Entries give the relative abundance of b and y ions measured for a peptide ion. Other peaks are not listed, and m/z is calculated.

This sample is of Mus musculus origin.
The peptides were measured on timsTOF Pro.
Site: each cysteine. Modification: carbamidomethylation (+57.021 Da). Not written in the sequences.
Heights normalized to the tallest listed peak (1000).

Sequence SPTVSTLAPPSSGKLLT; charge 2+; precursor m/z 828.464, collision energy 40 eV
385.208  500 <b4>;
472.240  542 <b5>;
531.350  415 <y5>;
618.382  237 <y6>;
686.372  76 <b7>;
705.414  212 <y7>;
757.409  1000 <b8>;
802.467  458 <y8>;
854.462  441 <b9>;
899.520  678 <y9>;
970.557  373 <y10>;
1083.641  203 <y11>

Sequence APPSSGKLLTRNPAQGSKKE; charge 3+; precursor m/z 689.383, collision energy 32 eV
548.304  410 <y5>;
625.330  417 <b7>;
676.362  64 <y6>;
721.410  391 <y13++>;
813.968  385 <y15++>;
857.484  519 <y16++>;
895.997  609 <b18++>;
901.000  154 <y17++>;
949.526  1000 <y18++>;
998.053  353 <y19++>

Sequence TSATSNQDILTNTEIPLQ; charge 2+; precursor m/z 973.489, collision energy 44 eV
357.213  1000 <y3>;
562.247  385 <b6>;
814.430  253 <y7>;
915.478  265 <y8>;
918.416  259 <b9>;
1031.500  331 <b10>

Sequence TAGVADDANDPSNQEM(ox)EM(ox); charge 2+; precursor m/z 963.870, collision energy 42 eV
295.096  826 <y2>;
400.219  358 <b5>;
442.131  211 <y3>;
515.246  275 <b6>;
571.174  752 <y4>;
630.273  1000 <b7>;
699.232  449 <y5>;
701.310  587 <b8>;
813.275  174 <y6>;
815.353  532 <b9>;
900.307  193 <y7>;
930.380  734 <b10>;
997.360  504 <y8>

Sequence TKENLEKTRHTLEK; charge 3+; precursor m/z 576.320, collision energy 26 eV
359.193  194 <b3>;
389.239  284 <y3>;
550.807  369 <b9++>;
571.320  252 <y9++>;
684.883  203 <y11++>;
715.362  108 <b6>;
726.402  356 <b12++>;
749.405  1000 <y12++>;
790.923  257 <b13++>;
813.452  212 <y13++>

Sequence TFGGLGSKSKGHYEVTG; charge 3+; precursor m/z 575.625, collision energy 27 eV
363.166  185 <b4>;
476.250  165 <b5>;
489.238  254 <y9++>;
533.272  102 <b6>;
579.307  363 <b12++>;
625.312  257 <y12++>;
660.838  49 <b13++>;
681.854  267 <y13++>;
710.365  211 <y14++>;
725.360  475 <b14++>;
738.876  1000 <y15++>;
748.399  201 <b8>;
762.342  139 <y7>;
774.894  462 <b15++>;
812.410  201 <y16++>;
825.418  185 <b16++>;
890.437  89 <y8>;
977.469  191 <y9>;
1020.547  30 <b11>

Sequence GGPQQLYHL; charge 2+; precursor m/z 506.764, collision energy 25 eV
340.162  401 <b4>;
432.224  833 <y3>;
468.220  506 <b5>;
545.308  1000 <y4>;
581.304  259 <b6>;
673.367  568 <y5>;
744.367  130 <b7>;
801.425  469 <y6>;
881.426  148 <b8>;
898.478  167 <y7>

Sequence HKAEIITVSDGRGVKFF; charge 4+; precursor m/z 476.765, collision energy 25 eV
313.155  283 <y2>;
337.198  386 <b3>;
405.735  484 <y7++>;
441.250  272 <y3>;
466.241  391 <b4>;
506.764  98 <y9++>;
547.796  408 <b10++>;
556.298  402 <y10++>;
579.325  1000 <b5>;
606.822  984 <y11++>;
654.357  478 <b12++>;
663.364  473 <y12++>;
692.409  261 <b6>;
719.906  413 <y13++>;
753.441  304 <y6>;
793.457  109 <b7>;
810.462  402 <y7>;
1012.521  185 <y9>